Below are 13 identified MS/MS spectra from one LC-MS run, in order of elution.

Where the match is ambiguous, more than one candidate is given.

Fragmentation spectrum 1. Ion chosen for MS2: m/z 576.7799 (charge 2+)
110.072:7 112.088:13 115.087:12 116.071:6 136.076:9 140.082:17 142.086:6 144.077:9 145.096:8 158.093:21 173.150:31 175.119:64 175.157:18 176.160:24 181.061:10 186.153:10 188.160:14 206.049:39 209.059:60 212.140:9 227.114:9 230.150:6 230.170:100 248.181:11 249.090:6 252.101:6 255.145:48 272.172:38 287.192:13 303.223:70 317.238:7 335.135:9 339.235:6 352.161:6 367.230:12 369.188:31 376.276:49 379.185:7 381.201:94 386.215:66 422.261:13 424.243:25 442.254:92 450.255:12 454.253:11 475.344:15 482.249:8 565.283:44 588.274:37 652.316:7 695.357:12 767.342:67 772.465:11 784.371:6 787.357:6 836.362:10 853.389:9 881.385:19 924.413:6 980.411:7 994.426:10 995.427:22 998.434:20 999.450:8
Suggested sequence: [+229.1629]-GYDSDNPR
Conf.: high, 99%
Elemental formula: C45[13C]4H74N13[15N]O18
Precursor neutral mass: 1151.545 Da
Peak annotations: 230.170 whole tag | 767.342 b5 | 386.215 y3 | 175.119 y1 | 255.145 y2-NH3 | 565.283 b3 | 272.172 y2 | 588.274 y5 | 369.188 y3-NH3 | 158.093 y1-NH3 | 881.385 b6 | 112.088 immonium R-NH3 | 287.192 b1 | 422.261 a2 | 450.255 b2 | 853.389 a6 | 136.076 immonium Y | 652.316 b4

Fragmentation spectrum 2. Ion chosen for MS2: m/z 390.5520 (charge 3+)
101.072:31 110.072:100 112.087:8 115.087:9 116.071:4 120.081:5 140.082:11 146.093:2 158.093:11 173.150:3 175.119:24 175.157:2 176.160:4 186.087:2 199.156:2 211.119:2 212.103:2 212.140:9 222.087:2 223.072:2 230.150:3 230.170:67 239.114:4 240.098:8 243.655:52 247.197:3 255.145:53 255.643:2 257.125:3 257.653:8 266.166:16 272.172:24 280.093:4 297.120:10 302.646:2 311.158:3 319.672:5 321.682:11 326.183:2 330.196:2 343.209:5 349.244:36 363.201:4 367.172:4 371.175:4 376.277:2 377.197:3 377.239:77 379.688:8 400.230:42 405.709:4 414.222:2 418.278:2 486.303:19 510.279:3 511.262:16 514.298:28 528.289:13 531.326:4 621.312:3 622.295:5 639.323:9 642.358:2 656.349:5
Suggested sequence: [+229.1629]-FHQQGAPR
Conf.: high, 99%
Elemental formula: C49[13C]4H81N16[15N]O13
Precursor neutral mass: 1168.634 Da
Peak annotations: 110.072 immonium H | 377.239 b1 | 230.170 whole tag | 255.145 y2-NH3 | 400.230 y4 | 349.244 a1 | 101.072 immonium Q | 514.298 b2 | 272.172 y2 | 175.119 y1 | 486.303 a2 | 511.262 y5-NH3 | 528.289 y5 | 158.093 y1-NH3 | 321.682 b3++ | 639.323 y6-NH3 | 257.653 b2++ | 112.087 immonium R-NH3 | 656.349 y6 | 120.081 immonium F | 343.209 y3 | 405.709 b5-NH3++ | 257.125 internal QQ | 377.197 b4-NH3++ | 642.358 b3 | 414.222 b5++ | 186.087 internal QG | 326.183 y3-NH3

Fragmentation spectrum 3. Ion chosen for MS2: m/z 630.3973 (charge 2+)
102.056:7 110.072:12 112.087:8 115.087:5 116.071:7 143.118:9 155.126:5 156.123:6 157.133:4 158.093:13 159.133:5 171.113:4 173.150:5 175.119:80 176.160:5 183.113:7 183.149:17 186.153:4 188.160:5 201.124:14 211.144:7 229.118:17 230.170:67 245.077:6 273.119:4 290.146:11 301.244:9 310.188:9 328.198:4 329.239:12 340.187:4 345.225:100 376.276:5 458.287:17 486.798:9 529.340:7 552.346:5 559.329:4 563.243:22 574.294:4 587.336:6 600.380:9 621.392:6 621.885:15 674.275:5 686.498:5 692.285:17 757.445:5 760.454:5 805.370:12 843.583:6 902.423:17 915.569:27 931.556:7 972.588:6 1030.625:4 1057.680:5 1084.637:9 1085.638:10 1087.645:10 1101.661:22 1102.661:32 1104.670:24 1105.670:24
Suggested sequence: [+229.1629]-VK[+229.1629]GGDGIR
Conf.: high, 99%
Elemental formula: C49[13C]8H100N14[15N]2O15
Precursor neutral mass: 1258.780 Da
Peak annotations: 345.225 y3 | 175.119 y1 | 230.170 whole tag | 915.569 b5 | 458.287 b5++ | 621.885 precursor-NH3++ | 158.093 y1-NH3 | 329.239 b1 | 301.244 a1 | 486.798 b6++ | 112.087 immonium R-NH3 | 931.556 y7 | 621.392 precursor-H2O++ | 972.588 b6 | 587.336 internal K[+229.1629]GGD | 686.498 b2 | 328.198 y3-NH3 | 574.294 y6

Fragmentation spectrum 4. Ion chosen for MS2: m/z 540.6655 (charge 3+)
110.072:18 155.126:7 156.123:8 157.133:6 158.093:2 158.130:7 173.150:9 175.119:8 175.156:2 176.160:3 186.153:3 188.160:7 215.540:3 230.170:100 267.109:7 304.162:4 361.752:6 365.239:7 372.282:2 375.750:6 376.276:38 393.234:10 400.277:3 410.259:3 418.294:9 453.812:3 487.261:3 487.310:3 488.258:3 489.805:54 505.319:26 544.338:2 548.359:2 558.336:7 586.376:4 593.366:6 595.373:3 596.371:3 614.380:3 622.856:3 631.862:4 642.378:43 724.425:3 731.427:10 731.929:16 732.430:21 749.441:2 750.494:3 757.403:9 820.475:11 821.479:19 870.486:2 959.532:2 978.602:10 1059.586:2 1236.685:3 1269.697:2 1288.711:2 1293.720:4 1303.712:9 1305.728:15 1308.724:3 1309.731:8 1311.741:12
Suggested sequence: [+229.1629]-YK[+229.1629]LDHEK[+229.1629]
Conf.: high, 99%
Elemental formula: C66[13C]12H125N14[15N]3O19
Precursor neutral mass: 1618.975 Da
Peak annotations: 230.170 whole tag | 489.805 b4++ | 642.378 y3 | 376.276 y1 | 505.319 y2 | 110.072 immonium H | 393.234 b1 | 978.602 b4 | 757.403 y4 | 365.239 a1 | 558.336 b5++ | 375.750 b2++ | 586.376 internal K[+229.1629]LD | 750.494 b2 | 622.856 b6++ | 487.310 y2-H2O | 614.380 y6++ | 870.486 y5

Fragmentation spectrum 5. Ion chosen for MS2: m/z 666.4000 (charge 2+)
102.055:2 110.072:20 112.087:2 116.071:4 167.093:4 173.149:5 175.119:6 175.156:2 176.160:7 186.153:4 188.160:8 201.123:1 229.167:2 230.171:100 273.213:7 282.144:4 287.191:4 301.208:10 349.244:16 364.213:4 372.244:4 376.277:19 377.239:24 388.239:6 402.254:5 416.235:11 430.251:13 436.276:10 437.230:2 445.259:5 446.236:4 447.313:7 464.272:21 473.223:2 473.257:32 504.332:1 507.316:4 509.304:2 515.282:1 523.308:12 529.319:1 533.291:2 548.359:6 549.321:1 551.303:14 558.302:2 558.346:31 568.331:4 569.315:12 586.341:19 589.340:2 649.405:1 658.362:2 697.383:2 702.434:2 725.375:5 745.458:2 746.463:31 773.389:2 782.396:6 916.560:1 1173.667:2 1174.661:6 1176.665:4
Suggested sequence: [+229.1629]-GEGIPTTAK[+229.1629]
Conf.: high, 99%
Elemental formula: C53[13C]8H104N12[15N]2O18
Precursor neutral mass: 1330.785 Da
Peak annotations: 230.171 whole tag | 473.257 b3 | 746.463 y5 | 558.346 a4 | 586.341 b4 | 376.277 y1 | 523.308 y8++ | 416.235 b2 | 447.313 y2 | 388.239 a2 | 548.359 y3 | 445.259 a3 | 568.331 b4-H2O | 287.191 b1 | 102.055 immonium E | 916.560 y7 | 649.405 y4

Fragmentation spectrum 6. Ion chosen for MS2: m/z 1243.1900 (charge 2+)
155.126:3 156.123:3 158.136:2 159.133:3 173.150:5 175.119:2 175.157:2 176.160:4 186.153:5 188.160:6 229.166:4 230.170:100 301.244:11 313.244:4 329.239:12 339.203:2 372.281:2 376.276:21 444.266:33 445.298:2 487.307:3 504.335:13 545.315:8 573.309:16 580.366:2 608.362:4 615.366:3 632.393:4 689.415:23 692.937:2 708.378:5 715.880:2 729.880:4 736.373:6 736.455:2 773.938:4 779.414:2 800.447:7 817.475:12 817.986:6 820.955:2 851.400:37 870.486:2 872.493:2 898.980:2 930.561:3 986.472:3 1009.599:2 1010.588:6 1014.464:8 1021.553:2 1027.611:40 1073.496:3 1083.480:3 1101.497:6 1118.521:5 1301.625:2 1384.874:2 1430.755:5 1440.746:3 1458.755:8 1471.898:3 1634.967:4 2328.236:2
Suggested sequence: [+229.1629]-VDEYDYSK[+229.1629]PIQGQQK[+229.1629]
Conf.: high, 99%
Elemental formula: C103[13C]12H180N23[15N]3O34
Precursor neutral mass: 2484.365 Da
Peak annotations: 230.170 whole tag | 1027.611 y7 | 851.400 b5 | 444.266 b2 | 689.415 y4 | 376.276 y1 | 573.309 b3 | 504.335 y2 | 817.475 y5 | 329.239 b1 | 301.244 a1 | 1458.755 b8 | 545.315 a3 | 1014.464 b6 | 800.447 y5-NH3 | 1101.497 b7 | 736.373 b4 | 1010.588 y7-NH3 | 817.986 y10++ | 1430.755 a8 | 708.378 a4 | 729.880 b8++ | 632.393 y3 | 608.362 internal YSK[+229.1629] | 1634.967 y10 | 1083.480 b7-H2O | 487.307 y2-NH3 | 930.561 y6 | 986.472 a6 | 615.366 y3-NH3 | 1073.496 a7 | 1471.898 y9 | 1440.746 b8-H2O | 1384.874 y8 | 898.980 b11++ | 1021.553 y13++ | 445.298 internal SK[+229.1629] | 736.455 y9++ | 692.937 y8++ | 339.203 internal PIQ

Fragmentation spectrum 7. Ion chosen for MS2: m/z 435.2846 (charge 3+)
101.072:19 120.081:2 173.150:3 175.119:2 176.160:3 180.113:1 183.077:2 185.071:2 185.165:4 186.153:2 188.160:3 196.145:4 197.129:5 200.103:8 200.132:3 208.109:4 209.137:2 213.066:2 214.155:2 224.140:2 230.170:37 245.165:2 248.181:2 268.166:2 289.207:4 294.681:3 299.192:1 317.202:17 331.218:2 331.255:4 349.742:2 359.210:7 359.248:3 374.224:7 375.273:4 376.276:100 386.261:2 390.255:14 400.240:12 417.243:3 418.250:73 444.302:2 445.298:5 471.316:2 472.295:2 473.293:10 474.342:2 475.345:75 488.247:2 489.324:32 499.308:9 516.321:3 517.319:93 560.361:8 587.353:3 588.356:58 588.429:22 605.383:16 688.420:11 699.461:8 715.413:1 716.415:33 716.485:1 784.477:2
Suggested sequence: [+229.1629]-STVAQLVK[+229.1629]
Conf.: high, 99%
Elemental formula: C53[13C]8H108N12[15N]2O16
Precursor neutral mass: 1302.832 Da
Peak annotations: 376.276 y1 | 517.319 b3 | 475.345 y2 | 418.250 b2 | 588.356 b4 | 230.170 whole tag | 716.415 b5 | 489.324 a3 | 588.429 y3 | 101.072 immonium Q | 317.202 b1 | 390.255 a2 | 400.240 b2-H2O | 688.420 a5 | 499.308 b3-H2O | 699.461 y4-NH3 | 560.361 a4 | 200.103 internal AQ | 289.207 a1 | 359.248 y1-NH3 | 716.485 y4

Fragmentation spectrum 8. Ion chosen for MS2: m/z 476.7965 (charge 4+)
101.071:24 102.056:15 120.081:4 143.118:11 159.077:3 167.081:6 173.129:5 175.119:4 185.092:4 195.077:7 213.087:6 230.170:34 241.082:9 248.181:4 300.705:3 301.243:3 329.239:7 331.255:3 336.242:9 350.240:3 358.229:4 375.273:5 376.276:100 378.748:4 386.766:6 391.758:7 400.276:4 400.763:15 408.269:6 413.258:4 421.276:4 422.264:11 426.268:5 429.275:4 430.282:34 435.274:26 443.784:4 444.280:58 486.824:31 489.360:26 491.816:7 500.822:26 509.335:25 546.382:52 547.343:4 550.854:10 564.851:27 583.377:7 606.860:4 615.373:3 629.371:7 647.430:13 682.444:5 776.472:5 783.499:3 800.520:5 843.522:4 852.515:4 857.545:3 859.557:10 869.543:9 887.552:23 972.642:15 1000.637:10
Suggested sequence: [+229.1629]-RLTVTSLQETGLK[+229.1629]
Conf.: high, 99%
Elemental formula: C78[13C]8H152N20[15N]2O25
Precursor neutral mass: 1903.157 Da
Peak annotations: 376.276 y1 | 444.280 b6++ | 546.382 y3 | 230.170 whole tag | 564.851 b8++ | 489.360 y2 | 435.274 b6-H2O++ | 500.822 b7++ | 101.071 immonium Q | 887.552 b6 | 400.763 b5++ | 972.642 a7 | 102.056 immonium E | 647.430 y4 | 1000.637 b7 | 859.557 a6 | 869.543 b6-H2O | 391.758 b5-H2O++ | 629.371 b9++ | 491.816 b7-H2O++ | 583.377 b3-NH3 | 682.444 b4-NH3 | 776.472 y5 | 800.520 b5 | 159.077 internal TG | 300.705 b3++ | 350.240 b4++ | 783.499 b5-NH3

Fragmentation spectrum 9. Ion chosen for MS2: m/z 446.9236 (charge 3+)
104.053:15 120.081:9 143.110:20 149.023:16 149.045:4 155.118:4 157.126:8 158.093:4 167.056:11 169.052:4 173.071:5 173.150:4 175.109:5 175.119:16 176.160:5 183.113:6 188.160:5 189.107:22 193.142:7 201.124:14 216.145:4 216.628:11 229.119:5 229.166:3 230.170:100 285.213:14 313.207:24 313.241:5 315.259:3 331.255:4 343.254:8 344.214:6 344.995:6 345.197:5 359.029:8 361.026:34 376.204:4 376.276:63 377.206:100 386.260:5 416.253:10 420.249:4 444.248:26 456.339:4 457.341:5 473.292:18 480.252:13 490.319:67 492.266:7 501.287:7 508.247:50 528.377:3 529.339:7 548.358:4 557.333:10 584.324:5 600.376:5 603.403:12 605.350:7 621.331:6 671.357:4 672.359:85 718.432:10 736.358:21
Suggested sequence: [+229.1629]-M[+15.9949]MLDLNK[+229.1629]
Conf.: high, 99%
Elemental formula: C52[13C]8H105N11[15N]2O16S2
Precursor neutral mass: 1337.749 Da
Peak annotations: 230.170 whole tag | 377.206 b1 | 672.359 b4-CH4SO | 490.319 y2 | 376.276 y1 | 508.247 b2 | 444.248 b2-CH4SO | 736.358 b4 | 473.292 y2-NH3 | 104.053 immonium M | 480.252 a2 | 603.403 y3 | 557.333 b3-CH4SO | 718.432 y4 | 621.331 b3

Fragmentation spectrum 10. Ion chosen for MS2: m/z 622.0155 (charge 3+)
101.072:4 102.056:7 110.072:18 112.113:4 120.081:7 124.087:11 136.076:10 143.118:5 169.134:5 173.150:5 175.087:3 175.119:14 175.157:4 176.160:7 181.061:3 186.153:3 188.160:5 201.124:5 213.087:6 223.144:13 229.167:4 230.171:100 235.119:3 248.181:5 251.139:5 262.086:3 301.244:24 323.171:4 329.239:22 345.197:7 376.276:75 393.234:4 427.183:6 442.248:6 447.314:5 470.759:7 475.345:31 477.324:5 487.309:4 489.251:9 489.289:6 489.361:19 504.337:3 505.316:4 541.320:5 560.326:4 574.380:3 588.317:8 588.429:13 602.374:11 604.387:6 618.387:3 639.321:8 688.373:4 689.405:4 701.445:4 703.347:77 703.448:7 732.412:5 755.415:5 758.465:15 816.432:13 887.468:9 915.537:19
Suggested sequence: [+229.1629]-DSGVDIAAGNM[+15.9949]LVK[+229.1629]
Conf.: high, 99%
Elemental formula: C74[13C]8H140N18[15N]2O26S
Precursor neutral mass: 1863.025 Da
Peak annotations: 230.171 whole tag | 703.347 b5 | 376.276 y1 | 475.345 y2 | 816.432 b6 | 588.429 y3 | 887.468 b7 | 489.251 b3 | 588.317 b4 | 345.197 b1 | 489.289 y7++ | 560.326 a4

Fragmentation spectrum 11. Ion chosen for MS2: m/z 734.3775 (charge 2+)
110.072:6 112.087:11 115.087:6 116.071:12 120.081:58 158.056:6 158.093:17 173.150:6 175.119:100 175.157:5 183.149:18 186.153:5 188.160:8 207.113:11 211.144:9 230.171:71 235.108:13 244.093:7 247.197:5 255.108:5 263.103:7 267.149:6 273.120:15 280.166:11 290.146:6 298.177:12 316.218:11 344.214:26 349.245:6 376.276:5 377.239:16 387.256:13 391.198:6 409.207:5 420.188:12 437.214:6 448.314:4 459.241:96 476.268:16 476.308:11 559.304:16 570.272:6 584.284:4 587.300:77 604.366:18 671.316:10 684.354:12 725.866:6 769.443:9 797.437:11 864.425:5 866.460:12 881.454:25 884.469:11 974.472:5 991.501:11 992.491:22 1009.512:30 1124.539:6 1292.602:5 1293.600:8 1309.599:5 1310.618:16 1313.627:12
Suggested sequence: [+229.1629]-NDQPISFFDR
Conf.: high, 99%
Elemental formula: C63[13C]4H99N16[15N]O20
Precursor neutral mass: 1466.740 Da
Peak annotations: 175.119 y1 | 459.241 b2 | 587.300 b3 | 230.171 whole tag | 120.081 immonium F | 1009.512 y8 | 344.214 b1 | 881.454 y7 | 992.491 y8-NH3 | 183.149 internal PI-CO | 158.093 y1-NH3 | 559.304 a3 | 273.120 y2-NH3 | 235.108 internal SF | 420.188 y3-NH3 | 684.354 b4 | 298.177 internal PIS | 866.460 b6-H2O | 112.087 immonium R-NH3 | 884.469 b6 | 991.501 y8-H2O | 280.166 internal PIS-H2O | 207.113 internal SF-CO | 797.437 b5 | 316.218 a1 | 671.316 y5 | 769.443 a5 | 211.144 internal PI | 244.093 internal DQ | 263.103 internal FD | 437.214 y3 | 725.866 precursor-NH3++ | 290.146 y2 | 1124.539 y9 | 570.272 b3-NH3 | 864.425 y7-NH3 | 584.284 y4

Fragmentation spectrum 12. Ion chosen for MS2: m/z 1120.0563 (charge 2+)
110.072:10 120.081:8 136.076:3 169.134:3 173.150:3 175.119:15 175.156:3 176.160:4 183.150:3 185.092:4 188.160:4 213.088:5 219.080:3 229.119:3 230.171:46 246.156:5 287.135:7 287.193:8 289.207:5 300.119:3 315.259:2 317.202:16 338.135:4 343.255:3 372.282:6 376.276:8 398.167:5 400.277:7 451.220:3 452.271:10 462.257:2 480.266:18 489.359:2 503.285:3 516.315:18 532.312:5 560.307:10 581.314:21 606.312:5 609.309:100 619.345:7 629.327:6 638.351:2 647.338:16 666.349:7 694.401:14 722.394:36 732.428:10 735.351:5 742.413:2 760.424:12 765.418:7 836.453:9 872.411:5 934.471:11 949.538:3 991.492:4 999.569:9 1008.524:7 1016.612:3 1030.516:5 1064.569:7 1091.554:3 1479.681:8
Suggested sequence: [+229.1629]-GLC[+57.0215]SLPSETTMMADIVER
Conf.: fairly high, 90%
Elemental formula: C90[13C]4H160N23[15N]O32S3
Precursor neutral mass: 2238.098 Da
Peak annotations: 230.171 whole tag | 516.315 y4 | 647.338 b4 | 175.119 y1 | 760.424 b5 | 732.428 a5 | 560.307 b3 | 287.193 b1 | 1479.681 y13 | 287.135 y2-NH3 | 400.277 b2 | 619.345 a4 | 372.282 a2 | 629.327 b4-H2O | 532.312 a3 | 742.413 b5-H2O

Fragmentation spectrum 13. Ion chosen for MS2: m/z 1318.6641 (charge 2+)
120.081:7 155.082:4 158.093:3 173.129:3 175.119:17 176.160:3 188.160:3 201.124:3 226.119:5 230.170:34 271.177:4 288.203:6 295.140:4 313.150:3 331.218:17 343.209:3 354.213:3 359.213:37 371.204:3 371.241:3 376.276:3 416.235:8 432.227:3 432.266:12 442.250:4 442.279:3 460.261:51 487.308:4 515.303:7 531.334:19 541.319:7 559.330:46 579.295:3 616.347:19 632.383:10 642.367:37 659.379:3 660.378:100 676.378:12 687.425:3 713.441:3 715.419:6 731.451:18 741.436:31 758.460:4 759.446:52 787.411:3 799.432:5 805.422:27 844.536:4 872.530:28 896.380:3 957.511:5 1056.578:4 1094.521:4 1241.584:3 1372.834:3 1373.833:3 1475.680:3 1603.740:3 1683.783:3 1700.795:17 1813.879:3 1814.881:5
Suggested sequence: [+229.1629]-ETVTVLPGASFFSSDESFAM[+15.9949]IR
Conf.: fairly high, 90%
Elemental formula: C115[13C]4H183N26[15N]O38S
Precursor neutral mass: 2635.314 Da
Peak annotations: 660.378 b4 | 759.446 b5 | 460.261 b2 | 559.330 b3 | 642.367 b4-H2O | 359.213 b1 | 230.170 whole tag | 741.436 b5-H2O | 872.530 b6 | 805.422 y7-CH4SO | 531.334 a3 | 731.451 a5 | 1700.795 y16-CH4SO | 331.218 a1 | 175.119 y1 | 432.266 a2 | 676.378 y6-CH4SO | 632.383 a4 | 120.081 immonium F | 541.319 b3-H2O | 288.203 y2 | 226.119 internal PGA | 1814.881 y17-CH4SO iso1 | 442.250 b2-H2O | 844.536 a6 | 155.082 internal PG | 271.177 y2-NH3 | 313.150 internal PGAS | 1813.879 y17-CH4SO | 1241.584 y11-CH4SO | 158.093 y1-NH3 | 442.279 y4-CH4SO | 173.129 internal TV-CO | 201.124 internal TV | 1475.680 y13-CH4SO | 371.241 y3-CH4SO | 1603.740 y15-CH4SO

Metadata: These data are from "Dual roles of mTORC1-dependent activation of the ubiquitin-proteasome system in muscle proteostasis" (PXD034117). The sample under study is from Mus musculus. Recorded for this sample: material: skeletal muscle. Proteolysis was carried out with trypsin. Measured on Q Exactive HF.